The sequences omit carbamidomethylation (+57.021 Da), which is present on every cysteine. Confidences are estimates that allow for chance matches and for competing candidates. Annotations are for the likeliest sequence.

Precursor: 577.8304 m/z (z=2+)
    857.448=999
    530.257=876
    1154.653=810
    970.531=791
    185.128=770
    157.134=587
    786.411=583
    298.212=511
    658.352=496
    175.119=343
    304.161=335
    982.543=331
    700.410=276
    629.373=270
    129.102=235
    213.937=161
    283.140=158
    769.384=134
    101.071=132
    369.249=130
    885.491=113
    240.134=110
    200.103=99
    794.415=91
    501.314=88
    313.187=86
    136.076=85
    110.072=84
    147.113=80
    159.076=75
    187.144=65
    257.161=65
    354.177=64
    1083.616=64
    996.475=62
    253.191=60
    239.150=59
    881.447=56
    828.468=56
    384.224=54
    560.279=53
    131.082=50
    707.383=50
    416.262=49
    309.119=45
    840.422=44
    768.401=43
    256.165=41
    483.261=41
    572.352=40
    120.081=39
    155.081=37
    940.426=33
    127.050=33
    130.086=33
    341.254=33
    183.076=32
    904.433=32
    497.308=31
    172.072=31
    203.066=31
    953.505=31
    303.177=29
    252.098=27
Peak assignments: [(175.119, "y1"), (304.161, "y2"), (530.257, "y4"), (658.352, "y5"), (786.411, "y6"), (857.448, "y7"), (970.531, "y8"), (1083.616, "y9"), (185.128, "b2"), (298.212, "b3"), (369.249, "b4"), (497.308, "b5"), (768.401, "y6-H2O"), (769.384, "y6-NH3"), (840.422, "y7-NH3"), (953.505, "y8-NH3"), (157.134, "a2"), (341.254, "a4"), (1154.653, "precursor"), (200.103, "int(AQ)"), (257.161, "int(QK)"), (313.187, "int(LAQ)"), (101.071, "imm(Q)")]
Putative peptide: ALLAQKPEER 99%
Modified residues: none
Formula: C50H87N15O16
Calculated mass: 1153.6455 Da
Matched intensity: 70%
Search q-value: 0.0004
Observed mass: 1153.646 Da
Order not fixed by the main ion series: P7-E8

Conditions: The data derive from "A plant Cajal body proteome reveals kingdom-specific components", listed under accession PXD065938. The sample comes from Nicotiana benthamiana. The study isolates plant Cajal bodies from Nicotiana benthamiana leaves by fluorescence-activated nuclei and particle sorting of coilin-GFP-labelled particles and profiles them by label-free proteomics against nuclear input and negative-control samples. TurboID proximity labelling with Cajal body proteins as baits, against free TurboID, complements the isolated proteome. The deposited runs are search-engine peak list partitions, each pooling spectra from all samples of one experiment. The sample: material: leaf; extract: streptavidin-enriched biotinylated proteins; treatment: biotin labelling; method: Q Exactive HF, top7; pooled peak list. The protein sample was treated with trypsin for digestion. Where isotope peaks gave a fragment's charge, it was converted to its singly charged m/z.